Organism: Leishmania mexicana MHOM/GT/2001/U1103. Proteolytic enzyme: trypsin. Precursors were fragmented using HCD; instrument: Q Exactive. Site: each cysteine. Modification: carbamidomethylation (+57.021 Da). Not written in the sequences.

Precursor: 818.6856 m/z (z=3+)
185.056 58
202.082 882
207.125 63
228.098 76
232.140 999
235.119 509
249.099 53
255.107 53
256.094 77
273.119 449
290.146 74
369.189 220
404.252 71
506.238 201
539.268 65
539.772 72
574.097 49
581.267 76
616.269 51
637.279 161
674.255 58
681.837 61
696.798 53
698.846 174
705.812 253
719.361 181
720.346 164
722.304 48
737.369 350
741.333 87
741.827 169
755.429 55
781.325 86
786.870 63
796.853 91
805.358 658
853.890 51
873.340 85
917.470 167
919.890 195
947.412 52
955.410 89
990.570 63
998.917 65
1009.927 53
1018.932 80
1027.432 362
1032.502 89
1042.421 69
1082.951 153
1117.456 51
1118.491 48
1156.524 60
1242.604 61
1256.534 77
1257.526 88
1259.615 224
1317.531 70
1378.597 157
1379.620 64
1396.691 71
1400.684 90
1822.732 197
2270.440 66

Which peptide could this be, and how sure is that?
SNAQGSANDGAAHGYGSGDYRADGR
ID confidence: confident
Other candidates: n/a

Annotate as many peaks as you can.
185.056 b2-NH3, 202.082 b2, 232.140 y2, 255.107 b3-H2O, 256.094 b3-NH3, 273.119 b3, 369.189 y6++, 506.238 internal-DYRA, 616.269 b7, 637.279 y12++, 696.798 y13-H2O++, 705.812 y13++, 719.361 y6-H2O, 720.346 y6-NH3, 737.369 y6, 741.333 y14++, 796.853 y16-NH3++, 805.358 y16++, 919.890 y18++, 955.410 y19++, 998.917 y20++, 1009.927 b21-H2O++, 1018.932 b21++, 1027.432 y21++, 1082.951 y22-NH3++, 1256.534 y12-NH3, 1257.526 y12-NH3 isotope